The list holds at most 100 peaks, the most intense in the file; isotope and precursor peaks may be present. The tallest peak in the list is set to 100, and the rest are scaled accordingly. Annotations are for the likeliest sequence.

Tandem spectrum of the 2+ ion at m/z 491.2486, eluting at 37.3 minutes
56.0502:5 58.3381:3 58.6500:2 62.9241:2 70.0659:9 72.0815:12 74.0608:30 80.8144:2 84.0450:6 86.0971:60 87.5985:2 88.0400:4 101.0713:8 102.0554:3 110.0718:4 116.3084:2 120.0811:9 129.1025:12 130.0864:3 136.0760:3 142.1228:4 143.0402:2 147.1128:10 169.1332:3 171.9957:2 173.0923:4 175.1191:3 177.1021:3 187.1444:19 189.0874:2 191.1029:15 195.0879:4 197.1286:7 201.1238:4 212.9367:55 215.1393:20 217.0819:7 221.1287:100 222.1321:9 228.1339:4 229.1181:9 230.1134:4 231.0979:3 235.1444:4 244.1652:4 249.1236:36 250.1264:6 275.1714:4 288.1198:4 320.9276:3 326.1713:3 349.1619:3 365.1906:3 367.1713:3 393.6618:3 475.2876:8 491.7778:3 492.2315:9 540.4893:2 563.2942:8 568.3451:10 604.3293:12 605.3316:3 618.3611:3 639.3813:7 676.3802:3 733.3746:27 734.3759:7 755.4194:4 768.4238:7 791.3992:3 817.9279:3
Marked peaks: 74.0608 is a1, 84.0450 is immonium E-H2O, 86.0971 is immonium L/I, 101.0713 is immonium Q, 102.0554 is immonium E, 120.0811 is immonium F, 129.1025 is y1-H2O, 130.0864 is y1-NH3, 147.1128 is y1, 189.0874 is internal-ES-CO, 201.1238 is internal-SL, 217.0819 is internal-ES, 221.1287 is a2, 222.1321 is a2 isotope, 249.1236 is b2, 250.1264 is b2 isotope, 275.1714 is y2, 475.2876 is y4, 604.3293 is y5, 605.3316 is y5 isotope, 733.3746 is y6, 734.3759 is y6 isotope
Call: TFEESLQK (confidence 99%)
Elemental formula: C43H68N10O16
Explained intensity: 54%
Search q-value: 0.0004
Source protein: Ammonium-dependent carbamoyl phosphate synthetase (CNAG_06112, J9VY44)
Position in protein: 453-460
Precursor neutral mass: 980.483 Da

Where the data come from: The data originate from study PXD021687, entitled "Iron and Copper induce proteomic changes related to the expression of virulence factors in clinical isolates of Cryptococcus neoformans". The sample was taken from Cryptococcus neoformans VNI. Sample details: strain: clinical isolate 2807 (VNI); material: cytoplasmic protein extract of yeast cells; medium: minimal medium. Protease used: trypsin. Instrument = Q Exactive HF.